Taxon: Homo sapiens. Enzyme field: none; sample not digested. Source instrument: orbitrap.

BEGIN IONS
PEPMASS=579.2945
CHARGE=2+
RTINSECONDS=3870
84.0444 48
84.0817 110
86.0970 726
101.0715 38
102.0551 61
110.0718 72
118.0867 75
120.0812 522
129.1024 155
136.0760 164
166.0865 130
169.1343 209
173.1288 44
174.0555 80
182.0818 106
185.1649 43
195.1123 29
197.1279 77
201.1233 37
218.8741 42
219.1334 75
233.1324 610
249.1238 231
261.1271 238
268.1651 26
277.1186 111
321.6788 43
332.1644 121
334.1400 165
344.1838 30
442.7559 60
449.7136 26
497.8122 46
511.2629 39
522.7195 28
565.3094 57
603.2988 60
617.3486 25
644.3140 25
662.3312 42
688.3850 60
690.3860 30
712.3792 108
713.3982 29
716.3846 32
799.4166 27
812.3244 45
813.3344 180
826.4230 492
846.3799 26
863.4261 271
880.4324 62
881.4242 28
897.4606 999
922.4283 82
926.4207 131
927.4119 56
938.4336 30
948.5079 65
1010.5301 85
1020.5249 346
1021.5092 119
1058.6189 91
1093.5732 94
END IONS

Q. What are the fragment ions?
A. 182.0818: y1+ +Y, 565.3094: y4+ +RNI, 712.3792: y5+ +F, 826.4230: y6+ +N, 897.4606: y7+ +A, 261.1271: b2+ +M(ox)L, 332.1644: b3+ +A, 863.4261: b7+, 880.4324: y7-NH3+, 197.1279: b2-CH4SO+, 268.1651: b3-CH4SO+, 233.1324: a2+, 86.0970: imm L/I, 120.0812: imm F, 136.0760: imm Y

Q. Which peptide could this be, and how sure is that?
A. M(ox)LANFRNIY (99%)

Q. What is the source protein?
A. Zinc finger MYM-type protein 1 (ZMYM1, Q5SVZ6), residues 784 to 792.